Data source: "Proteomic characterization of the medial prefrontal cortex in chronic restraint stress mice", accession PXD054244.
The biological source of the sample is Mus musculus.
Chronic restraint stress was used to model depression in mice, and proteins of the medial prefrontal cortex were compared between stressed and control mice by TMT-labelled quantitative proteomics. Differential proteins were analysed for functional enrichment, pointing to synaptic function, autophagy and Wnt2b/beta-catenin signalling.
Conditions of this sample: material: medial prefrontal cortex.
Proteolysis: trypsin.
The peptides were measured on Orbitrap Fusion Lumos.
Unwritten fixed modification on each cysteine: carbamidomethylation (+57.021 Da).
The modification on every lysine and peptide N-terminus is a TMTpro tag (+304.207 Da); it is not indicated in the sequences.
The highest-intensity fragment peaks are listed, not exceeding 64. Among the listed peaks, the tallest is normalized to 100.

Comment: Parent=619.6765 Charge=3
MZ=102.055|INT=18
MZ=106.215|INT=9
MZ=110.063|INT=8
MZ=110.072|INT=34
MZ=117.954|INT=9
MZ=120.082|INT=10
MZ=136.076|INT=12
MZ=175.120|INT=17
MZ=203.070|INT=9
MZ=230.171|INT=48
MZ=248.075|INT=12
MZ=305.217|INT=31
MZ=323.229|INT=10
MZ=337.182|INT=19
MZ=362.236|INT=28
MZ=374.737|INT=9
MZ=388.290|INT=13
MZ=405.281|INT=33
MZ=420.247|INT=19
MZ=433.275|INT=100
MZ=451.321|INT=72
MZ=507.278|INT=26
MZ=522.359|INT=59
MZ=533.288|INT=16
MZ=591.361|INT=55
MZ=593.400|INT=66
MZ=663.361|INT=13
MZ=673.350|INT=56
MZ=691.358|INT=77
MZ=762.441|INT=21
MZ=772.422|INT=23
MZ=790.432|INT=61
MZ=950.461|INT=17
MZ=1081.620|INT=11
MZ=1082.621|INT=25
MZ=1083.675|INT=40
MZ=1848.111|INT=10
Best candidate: DSPSVCSNLAAK
How sure: 0.99
Next best: -
Elemental formula: C66[13C]14H135N17[15N]4O26S
Calculated monoisotopic mass: 1855.9959 Da
Matched intensity: 48%
Bond coverage: 8 of 11
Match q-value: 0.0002
Measured neutral mass: 1856.008 Da
Ions assigned: 305.217 is tag ion; 420.247 is b1; 451.321 is y1; 507.278 is b2; 522.359 is y2; 593.400 is y3; 673.350 is b4-H2O; 691.358 is b4; 762.441 is a5; 772.422 is b5-H2O; 790.432 is b5; 950.461 is b6